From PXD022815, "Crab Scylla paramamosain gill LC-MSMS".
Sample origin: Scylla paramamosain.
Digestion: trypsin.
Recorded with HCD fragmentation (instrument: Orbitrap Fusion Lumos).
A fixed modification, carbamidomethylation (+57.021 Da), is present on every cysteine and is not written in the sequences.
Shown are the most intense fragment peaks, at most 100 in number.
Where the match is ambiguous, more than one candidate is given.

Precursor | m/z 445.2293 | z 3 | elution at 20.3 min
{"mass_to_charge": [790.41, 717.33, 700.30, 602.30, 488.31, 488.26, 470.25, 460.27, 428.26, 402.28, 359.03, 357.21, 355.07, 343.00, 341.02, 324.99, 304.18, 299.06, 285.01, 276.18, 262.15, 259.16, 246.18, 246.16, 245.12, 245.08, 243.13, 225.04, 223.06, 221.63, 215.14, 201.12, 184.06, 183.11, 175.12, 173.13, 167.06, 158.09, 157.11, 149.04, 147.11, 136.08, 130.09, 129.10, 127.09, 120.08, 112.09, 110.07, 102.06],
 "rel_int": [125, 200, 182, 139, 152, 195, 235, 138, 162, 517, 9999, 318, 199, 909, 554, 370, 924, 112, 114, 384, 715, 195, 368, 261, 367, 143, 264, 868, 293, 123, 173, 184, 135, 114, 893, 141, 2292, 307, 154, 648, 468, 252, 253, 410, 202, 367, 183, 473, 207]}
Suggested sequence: RFPSNDELEVK (very strong)
Modifications: none; Molecular formula: C58H92N16O20; Theoretical neutral mass: 1332.6674 Da; Precursor mass error: -1.0 ppm; Termini: one end was not made by the enzyme; Order taken from the database: R1-F2, P3-S4, L8-E9
Labelled peaks: 147.11 -> y(1) | 246.18 -> y(2) | 488.31 -> y(4) | 304.18 -> b(2) | 488.26 -> b(4) | 602.30 -> b(5) | 717.33 -> b(6) | 129.10 -> y(1)-H2O | 130.09 -> y(1)-NH3 | 357.21 -> y(3)-H2O | 470.25 -> b(4)-H2O | 700.30 -> b(6)-NH3 | 276.18 -> a(2) | 460.27 -> a(4) | 102.06 -> imm(E) | 112.09 -> imm(R-NH3) | 120.08 -> imm(F)